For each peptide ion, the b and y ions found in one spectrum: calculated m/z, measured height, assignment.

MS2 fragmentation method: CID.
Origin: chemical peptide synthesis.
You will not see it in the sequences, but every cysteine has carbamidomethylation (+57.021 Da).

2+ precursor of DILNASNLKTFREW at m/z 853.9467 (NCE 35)
add_peak(1502.796, 1) b(13)
add_peak(1478.775, 6) y(12)
add_peak(1373.754, 4) b(12)
add_peak(1365.691, 25) y(11)
add_peak(1251.648, 26) y(10)
add_peak(1217.652, 7) b(11)
add_peak(1180.611, 55) y(9)
add_peak(1093.579, 25) y(8)
add_peak(1070.584, 15) b(10)
add_peak(979.536, 21) y(7)
add_peak(969.536, 2) b(9)
add_peak(866.452, 46) y(6)
add_peak(841.441, 20) b(8)
add_peak(796.433, 63) y(13)++
add_peak(751.902, 46) b(13)++
add_peak(739.891, 79) y(12)++
add_peak(738.357, 100) y(5)
add_peak(728.357, 4) b(7)
add_peak(687.380, 21) b(12)++
add_peak(683.349, 34) y(11)++
add_peak(637.309, 36) y(4)
add_peak(626.328, 12) y(10)++
add_peak(614.314, 4) b(6)
add_peak(609.330, 1) b(11)++
add_peak(590.809, 7) y(9)++
add_peak(547.293, 1) y(8)++
add_peak(527.282, 17) b(5)
add_peak(490.272, 21) y(7)++
add_peak(490.241, 21) y(3)
add_peak(485.272, 1) b(9)++
add_peak(456.245, 6) b(4)
add_peak(342.202, 5) b(3)
add_peak(334.140, 1) y(2)

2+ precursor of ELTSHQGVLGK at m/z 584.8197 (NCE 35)
add_peak(1039.589, 1) y(10)
add_peak(1022.527, 17) b(10)
add_peak(965.505, 34) b(9)
add_peak(926.505, 51) y(9)
add_peak(852.421, 34) b(8)
add_peak(825.458, 49) y(8)
add_peak(753.353, 4) b(7)
add_peak(738.426, 40) y(7)
add_peak(696.331, 13) b(6)
add_peak(601.367, 32) y(6)
add_peak(568.273, 32) b(5)
add_peak(520.298, 38) y(10)++
add_peak(511.767, 6) b(10)++
add_peak(483.256, 2) b(9)++
add_peak(473.308, 39) y(5)
add_peak(463.756, 100) y(9)++
add_peak(431.214, 1) b(4)
add_peak(416.287, 5) y(4)
add_peak(413.233, 25) y(8)++
add_peak(377.180, 5) b(7)++
add_peak(369.716, 31) y(7)++
add_peak(344.182, 3) b(3)
add_peak(317.218, 38) y(3)
add_peak(301.187, 1) y(6)++
add_peak(243.134, 7) b(2)
add_peak(237.158, 4) y(5)++
add_peak(204.134, 26) y(2)

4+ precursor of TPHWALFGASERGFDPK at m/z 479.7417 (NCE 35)
add_peak(1068.526, 1) b(10)
add_peak(981.494, 2) b(9)
add_peak(935.458, 1) y(8)
add_peak(910.457, 3) b(8)
add_peak(907.952, 1) y(16)++
add_peak(859.426, 1) y(15)++
add_peak(853.436, 10) b(7)
add_peak(790.896, 1) y(14)++
add_peak(779.383, 1) b(14)++
add_peak(719.383, 1) y(6)
add_peak(706.367, 30) b(6)
add_peak(697.857, 1) y(13)++
add_peak(677.339, 6) b(12)++
add_peak(662.338, 9) y(12)++
add_peak(605.796, 51) y(11)++
add_peak(605.637, 51) y(16)+++
add_peak(599.288, 2) b(11)++
add_peak(593.283, 8) b(5)
add_peak(590.618, 2) b(16)+++
add_peak(573.286, 4) y(15)+++
add_peak(563.282, 1) y(5)
add_peak(534.767, 10) b(10)++
add_peak(532.262, 59) y(10)++
add_peak(527.600, 1) y(14)+++
add_peak(522.246, 1) b(4)
add_peak(519.925, 1) b(14)+++
add_peak(506.261, 1) y(4)
add_peak(503.751, 9) y(9)++
add_peak(491.251, 16) b(9)++
add_peak(470.902, 5) b(13)+++
add_peak(468.233, 13) y(8)++
add_peak(465.574, 2) y(13)+++
add_peak(455.732, 8) b(8)++
add_peak(441.895, 10) y(12)+++
add_peak(427.221, 18) b(7)++
add_peak(424.717, 1) y(7)++
add_peak(360.195, 1) y(6)++
add_peak(359.193, 1) y(3)
add_peak(355.177, 5) y(10)+++
add_peak(353.687, 14) b(6)++
add_peak(336.170, 1) y(9)+++
add_peak(336.167, 1) b(3)
add_peak(312.491, 1) y(8)+++
add_peak(297.145, 4) b(5)++
add_peak(283.480, 2) y(7)+++
add_peak(244.166, 100) y(2)
add_peak(240.466, 1) y(6)+++
add_peak(199.108, 2) b(2)
add_peak(180.100, 1) y(3)++
add_peak(147.113, 2) y(1)

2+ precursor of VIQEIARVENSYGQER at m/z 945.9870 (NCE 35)
add_peak(1716.855, 75) b(15)
add_peak(1678.814, 1) y(14)
add_peak(1587.812, 17) b(14)
add_peak(1550.756, 3) y(13)
add_peak(1459.754, 14) b(13)
add_peak(1421.713, 1) y(12)
add_peak(1402.733, 27) b(12)
add_peak(1308.629, 3) y(11)
add_peak(1239.669, 19) b(11)
add_peak(1237.592, 3) y(10)
add_peak(1152.637, 29) b(10)
add_peak(1081.491, 52) y(9)
add_peak(1038.594, 97) b(9)
add_peak(982.422, 46) y(8)
add_peak(909.552, 40) b(8)
add_peak(896.453, 11) y(15)++
add_peak(858.931, 4) b(15)++
add_peak(853.380, 100) y(7)
add_peak(839.911, 13) y(14)++
add_peak(810.483, 33) b(7)
add_peak(794.410, 7) b(14)++
add_peak(775.882, 10) y(13)++
add_peak(739.337, 28) y(6)
add_peak(730.381, 2) b(13)++
add_peak(711.360, 55) y(12)++
add_peak(654.818, 11) y(11)++
add_peak(654.382, 11) b(6)
add_peak(652.305, 19) y(5)
add_peak(620.338, 5) b(11)++
add_peak(619.300, 4) y(10)++
add_peak(583.345, 8) b(5)
add_peak(576.822, 1) b(10)++
add_peak(541.249, 6) y(9)++
add_peak(519.801, 2) b(9)++
add_peak(489.242, 14) y(4)
add_peak(470.261, 13) b(4)
add_peak(455.279, 11) b(8)++
add_peak(432.220, 2) y(3)
add_peak(341.218, 3) b(3)
add_peak(304.162, 2) y(2)

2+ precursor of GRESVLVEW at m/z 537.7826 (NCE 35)
add_peak(870.468, 86) b(8)
add_peak(861.435, 1) y(7)
add_peak(741.425, 100) b(7)
add_peak(732.393, 1) y(6)
add_peak(645.361, 1) y(5)
add_peak(642.357, 24) b(6)
add_peak(546.292, 4) y(4)
add_peak(529.273, 19) b(5)
add_peak(509.272, 1) y(8)++
add_peak(435.738, 20) b(8)++
add_peak(433.208, 12) y(3)
add_peak(430.204, 1) b(4)
add_peak(371.216, 2) b(7)++
add_peak(343.172, 1) b(3)
add_peak(334.140, 32) y(2)
add_peak(265.140, 1) b(5)++
add_peak(214.130, 1) b(2)
add_peak(205.097, 32) y(1)

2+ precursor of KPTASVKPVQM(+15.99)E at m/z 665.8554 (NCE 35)
add_peak(1202.609, 30) y(11)
add_peak(1183.650, 1) b(11)
add_peak(1105.556, 43) y(10)
add_peak(1036.615, 30) b(10)
add_peak(1004.508, 29) y(9)
add_peak(933.471, 32) y(8)
add_peak(908.556, 44) b(9)
add_peak(846.439, 15) y(7)
add_peak(809.488, 2) b(8)
add_peak(747.371, 35) y(6)
add_peak(712.435, 61) b(7)
add_peak(619.276, 100) y(5)
add_peak(601.808, 60) y(11)++
add_peak(592.329, 24) b(11)++
add_peak(584.340, 55) b(6)
add_peak(553.282, 2) y(10)++
add_peak(522.223, 2) y(4)
add_peak(518.811, 15) b(10)++
add_peak(485.272, 11) b(5)
add_peak(467.239, 3) y(8)++
add_peak(454.782, 3) b(9)++
add_peak(423.154, 12) y(3)
add_peak(405.248, 14) b(8)++
add_peak(398.240, 10) b(4)
add_peak(374.189, 1) y(6)++
add_peak(327.203, 2) b(3)
add_peak(295.096, 14) y(2)
add_peak(226.155, 34) b(2)

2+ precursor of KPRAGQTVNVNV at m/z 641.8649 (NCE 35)
add_peak(1154.628, 5) y(11)
add_peak(1057.575, 4) y(10)
add_peak(1051.601, 17) b(10)
add_peak(952.532, 12) b(9)
add_peak(901.474, 1) y(9)
add_peak(838.489, 26) b(8)
add_peak(830.437, 1) y(8)
add_peak(773.415, 1) y(7)
add_peak(739.421, 3) b(7)
add_peak(638.373, 1) b(6)
add_peak(583.325, 66) b(11)++
add_peak(577.817, 12) y(11)++
add_peak(544.309, 2) y(5)
add_peak(529.291, 1) y(10)++
add_peak(526.304, 100) b(10)++
add_peak(510.315, 5) b(5)
add_peak(476.770, 27) b(9)++
add_peak(453.293, 4) b(4)
add_peak(445.241, 6) y(4)
add_peak(419.748, 5) b(8)++
add_peak(382.256, 3) b(3)
add_peak(331.198, 3) y(3)
add_peak(319.690, 1) b(6)++
add_peak(232.129, 8) y(2)
add_peak(226.155, 2) b(2)

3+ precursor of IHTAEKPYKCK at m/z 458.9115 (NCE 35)
add_peak(952.492, 1) y(7)
add_peak(823.449, 1) y(6)
add_peak(695.354, 11) y(5)
add_peak(680.373, 4) b(6)
add_peak(631.322, 9) y(10)++
add_peak(614.811, 9) b(10)++
add_peak(598.302, 9) y(4)
add_peak(562.792, 100) y(9)++
add_peak(552.278, 14) b(5)
add_peak(512.268, 7) y(8)++
add_peak(476.750, 10) y(7)++
add_peak(412.228, 28) y(6)++
add_peak(389.216, 1) b(7)++
add_peak(352.198, 3) b(3)
add_peak(348.181, 16) y(5)++
add_peak(307.143, 1) y(2)
add_peak(251.150, 30) b(2)
add_peak(212.121, 1) b(4)++
add_peak(147.113, 2) y(1)

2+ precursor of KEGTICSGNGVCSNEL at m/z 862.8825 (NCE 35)
add_peak(1467.620, 2) y(14)
add_peak(1464.621, 4) b(14)
add_peak(1410.599, 2) y(13)
add_peak(1350.578, 9) b(13)
add_peak(1309.551, 5) y(12)
add_peak(1263.546, 24) b(12)
add_peak(1196.467, 34) y(11)
add_peak(1103.515, 76) b(11)
add_peak(1036.436, 22) y(10)
add_peak(1004.447, 6) b(10)
add_peak(949.404, 13) y(9)
add_peak(947.425, 22) b(9)
add_peak(892.383, 3) y(8)
add_peak(833.382, 6) b(8)
add_peak(797.335, 100) b(15)++
add_peak(778.340, 11) y(7)
add_peak(776.361, 17) b(7)
add_peak(732.814, 18) b(14)++
add_peak(721.319, 4) y(6)
add_peak(689.329, 24) b(6)
add_peak(675.792, 4) b(13)++
add_peak(632.276, 1) b(12)++
add_peak(622.250, 40) y(5)
add_peak(552.261, 1) b(11)++
add_peak(529.298, 26) b(5)
add_peak(502.727, 1) b(10)++
add_peak(474.216, 3) b(9)++
add_peak(462.219, 4) y(4)
add_peak(417.195, 1) b(8)++
add_peak(416.214, 2) b(4)
add_peak(375.187, 2) y(3)
add_peak(315.166, 1) b(3)
add_peak(261.145, 1) y(2)
add_peak(258.145, 1) b(2)

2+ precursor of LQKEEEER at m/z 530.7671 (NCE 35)
add_peak(886.415, 3) b(7)
add_peak(819.384, 100) y(6)
add_peak(757.373, 23) b(6)
add_peak(691.289, 82) y(5)
add_peak(628.330, 3) b(5)
add_peak(562.247, 35) y(4)
add_peak(499.287, 51) b(4)
add_peak(474.225, 47) y(7)++
add_peak(433.204, 11) y(3)
add_peak(410.196, 27) y(6)++
add_peak(304.162, 19) y(2)
add_peak(242.150, 30) b(2)
add_peak(175.119, 11) y(1)

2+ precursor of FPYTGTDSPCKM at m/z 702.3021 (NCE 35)
add_peak(1256.529, 8) y(11)
add_peak(1254.546, 10) b(11)
add_peak(1159.476, 56) y(10)
add_peak(1126.451, 51) b(10)
add_peak(996.412, 68) y(9)
add_peak(966.420, 3) b(9)
add_peak(895.365, 64) y(8)
add_peak(869.368, 25) b(8)
add_peak(838.343, 13) y(7)
add_peak(782.336, 63) b(7)
add_peak(737.296, 13) y(6)
add_peak(667.309, 6) b(6)
add_peak(628.768, 100) y(11)++
add_peak(627.777, 7) b(11)++
add_peak(622.269, 77) y(5)
add_peak(580.242, 15) y(10)++
add_peak(566.261, 4) b(5)
add_peak(535.237, 40) y(4)
add_peak(509.239, 13) b(4)
add_peak(498.710, 1) y(9)++
add_peak(448.186, 1) y(8)++
add_peak(438.184, 10) y(3)
add_peak(408.192, 14) b(3)
add_peak(369.151, 1) y(6)++
add_peak(278.153, 12) y(2)
add_peak(245.128, 10) b(2)